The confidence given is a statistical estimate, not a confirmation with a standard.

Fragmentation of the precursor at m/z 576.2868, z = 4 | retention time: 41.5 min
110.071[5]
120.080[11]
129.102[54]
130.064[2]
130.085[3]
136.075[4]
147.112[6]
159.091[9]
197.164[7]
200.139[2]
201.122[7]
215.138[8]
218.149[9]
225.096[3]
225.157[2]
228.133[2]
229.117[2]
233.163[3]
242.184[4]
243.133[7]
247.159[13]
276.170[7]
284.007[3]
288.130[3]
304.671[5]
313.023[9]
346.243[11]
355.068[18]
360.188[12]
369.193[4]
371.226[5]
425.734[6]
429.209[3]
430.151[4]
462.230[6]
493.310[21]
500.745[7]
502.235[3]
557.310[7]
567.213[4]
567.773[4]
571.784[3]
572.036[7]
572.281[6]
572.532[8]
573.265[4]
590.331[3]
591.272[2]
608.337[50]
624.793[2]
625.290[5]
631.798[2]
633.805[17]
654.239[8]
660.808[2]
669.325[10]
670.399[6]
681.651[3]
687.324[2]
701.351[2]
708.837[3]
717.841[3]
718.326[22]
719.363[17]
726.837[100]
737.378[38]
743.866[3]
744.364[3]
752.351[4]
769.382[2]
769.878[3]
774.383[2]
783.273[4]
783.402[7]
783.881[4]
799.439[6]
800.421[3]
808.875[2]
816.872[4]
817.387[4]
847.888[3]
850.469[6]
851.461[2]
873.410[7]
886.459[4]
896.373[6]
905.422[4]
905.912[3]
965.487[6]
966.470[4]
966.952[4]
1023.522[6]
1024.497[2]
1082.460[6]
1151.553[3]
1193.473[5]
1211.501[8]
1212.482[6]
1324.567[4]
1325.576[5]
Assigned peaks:
- b12++, 726.837
- y1-H2O, 129.102
- y5, 608.337
- y6, 737.378
- b12-NH3++, 718.326
- y4, 493.310
- b10++, 633.805
- y6-H2O, 719.363
- y4++, 247.159
- y6-H2O++, 360.188
- y3, 346.243
- immonium F, 120.080
- b11++, 669.325
- y2, 218.149
- immonium W, 159.091
- int(IE-CO), 215.138
- precursor-NH3++++ 2nd isotope, 572.532
- precursor-NH3++++, 572.036
- int(IE), 243.133
- b4, 557.310
- y15++, 873.410
- int(FK), 276.170
- y2-NH3, 201.122
- y1, 147.112
- y7, 850.469
- b8, 1023.522
- y7++, 425.734
- int(DFKA), 462.230
- precursor-NH3++++ isotope, 572.281
- b6, 799.439
- y8, 965.487
- b10-NH3++, 625.290
- b3, 371.226
- immonium H, 110.071
- y5++, 304.671
- y13++, 752.351
- b2, 242.184
- y14++, 816.872
- b7, 886.459
- int(QDAD), 430.151
- y6++, 369.193
- b9-NH3++, 567.773
- b15++, 905.422
- y12++, 708.837
- y1-NH3, 130.085
- b14++, 847.888
- int(SH), 225.096
- y10, 1151.553
- y5-H2O, 590.331
- precursor-H2O++++, 571.784
- int(IEW), 429.209
- b12-H2O++, 717.841
- b10-H2O++, 624.793
- int(DI), 229.117
- b11-NH3++, 660.808
- b2-NH3, 225.157
- b13-H2O++, 774.383
- y11-NH3++, 631.798
- y2-H2O, 200.139
Match: KIEWLESHQDADIEDFKAK
P(correct): 99%
PTMs: none | Error: -4.2 ppm | Explained intensity: 77% | Bond coverage: 17 of 18 | Species: Homo sapiens | Neutral mass: 2301.118 Da

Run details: The sample derives from Homo sapiens. The spectra were recorded with HCD fragmentation.